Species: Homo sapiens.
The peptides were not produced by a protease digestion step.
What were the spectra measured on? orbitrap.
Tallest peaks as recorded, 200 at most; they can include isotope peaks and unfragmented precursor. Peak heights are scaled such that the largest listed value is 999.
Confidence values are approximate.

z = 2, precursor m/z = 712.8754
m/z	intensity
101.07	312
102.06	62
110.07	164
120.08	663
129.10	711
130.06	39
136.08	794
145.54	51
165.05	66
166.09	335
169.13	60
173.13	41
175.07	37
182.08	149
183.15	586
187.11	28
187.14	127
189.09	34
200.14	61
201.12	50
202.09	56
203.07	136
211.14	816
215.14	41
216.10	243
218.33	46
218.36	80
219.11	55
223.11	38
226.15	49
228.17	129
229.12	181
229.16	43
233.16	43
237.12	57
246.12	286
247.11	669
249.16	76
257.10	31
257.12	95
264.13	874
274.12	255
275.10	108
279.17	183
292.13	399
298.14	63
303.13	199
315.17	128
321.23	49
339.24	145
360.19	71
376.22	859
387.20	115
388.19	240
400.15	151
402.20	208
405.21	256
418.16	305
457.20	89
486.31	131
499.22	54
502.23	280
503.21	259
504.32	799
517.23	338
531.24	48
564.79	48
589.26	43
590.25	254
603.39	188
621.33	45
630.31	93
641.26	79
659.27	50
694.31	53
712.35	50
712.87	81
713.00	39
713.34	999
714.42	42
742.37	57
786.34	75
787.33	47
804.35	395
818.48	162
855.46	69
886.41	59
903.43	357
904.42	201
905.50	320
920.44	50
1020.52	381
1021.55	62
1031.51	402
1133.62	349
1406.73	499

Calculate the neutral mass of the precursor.
Evaluating 2 × (m/z − 1.00728) gives 1423.736 Da.

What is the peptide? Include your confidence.
QYLDSSQVKPLF (confidence 99%)

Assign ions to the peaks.
101.07 -> a1 | 120.08 -> F immonium | 136.08 -> Y immonium | 166.09 -> y1 | 175.07 -> internal-SS | 183.15 -> internal-PL-CO | 201.12 -> internal-LD-CO | 203.07 -> internal-DS | 211.14 -> internal-PL | 216.10 -> internal-SQ | 226.15 -> internal-KP | 228.17 -> internal-VK | 229.12 -> internal-LD | 264.13 -> a2 | 274.12 -> b2-H2O | 275.10 -> b2-NH3 | 279.17 -> y2 | 292.13 -> b2 | 303.13 -> internal-SSQ | 315.17 -> internal-SQV | 339.24 -> internal-KPL | 376.22 -> y3 | 387.20 -> b3-H2O | 388.19 -> b3-NH3 | 402.20 -> internal-SSQV | 405.21 -> b3 | 418.16 -> internal-DSSQ | 486.31 -> y4-H2O | 502.23 -> b4-H2O | 503.21 -> b4-NH3 | 504.32 -> y4 | 564.79 -> b10-H2O^2 | 589.26 -> b5-H2O | 590.25 -> b5-NH3 | 603.39 -> y5 | 621.33 -> b11-H2O^2 | 694.31 -> b6 | 804.35 -> b7-H2O | 818.48 -> y7 | 903.43 -> b8-H2O | 905.50 -> y8 | 1020.52 -> y9 | 1031.51 -> b9-H2O | 1133.62 -> y10

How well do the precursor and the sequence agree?
The deviation from the calculated m/z of 712.8746 is +1.1 ppm.

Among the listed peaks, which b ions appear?
b2, b3 and b6.

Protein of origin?
Stalled ribosome sensor GCN1 (GCN1, Q92616), residues 1246 to 1257.

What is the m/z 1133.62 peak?
m/z 1133.62 is assigned as y10, that is, the last 10 residues (LDSSQVKPLF), charge 1+.